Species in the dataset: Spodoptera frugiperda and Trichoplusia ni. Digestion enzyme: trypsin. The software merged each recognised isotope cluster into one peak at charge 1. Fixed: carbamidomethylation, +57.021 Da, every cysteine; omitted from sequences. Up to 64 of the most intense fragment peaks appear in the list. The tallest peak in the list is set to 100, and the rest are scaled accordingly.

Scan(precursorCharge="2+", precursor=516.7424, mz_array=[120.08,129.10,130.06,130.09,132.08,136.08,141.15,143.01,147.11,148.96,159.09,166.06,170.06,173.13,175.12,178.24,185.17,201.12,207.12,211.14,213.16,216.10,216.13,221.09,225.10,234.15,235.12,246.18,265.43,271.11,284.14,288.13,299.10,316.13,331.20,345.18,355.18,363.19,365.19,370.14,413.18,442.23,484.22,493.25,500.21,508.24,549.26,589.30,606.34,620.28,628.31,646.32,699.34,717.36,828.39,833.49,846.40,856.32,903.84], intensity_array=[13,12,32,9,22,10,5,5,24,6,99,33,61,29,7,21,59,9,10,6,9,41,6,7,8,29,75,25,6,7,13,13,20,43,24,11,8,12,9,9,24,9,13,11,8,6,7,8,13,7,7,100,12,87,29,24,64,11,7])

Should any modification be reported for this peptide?
Modifications to report: none.

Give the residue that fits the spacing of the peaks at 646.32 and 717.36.
The interval measures 71.04 and matches alanine (A), residue mass 71.04.

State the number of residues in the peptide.
Length: 8 residues.

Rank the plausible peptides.
WEAPWESK
Match confidence: 0.99

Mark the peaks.
m/z 129.10: y1-H2O
m/z 130.09: y1-NH3
m/z 147.11: y1
m/z 159.09: imm W
m/z 216.13: y2-H2O
m/z 234.15: y2
m/z 284.14: internal PW
m/z 288.13: a2
m/z 316.13: b2
m/z 345.18: y3-H2O
m/z 355.18: internal APW
m/z 363.19: y3
m/z 413.18: internal PWE
m/z 484.22: b4
m/z 549.26: y4
m/z 628.31: y5-H2O
m/z 646.32: y5
m/z 699.34: y6-H2O
m/z 717.36: y6
m/z 828.39: y7-H2O
m/z 846.40: y7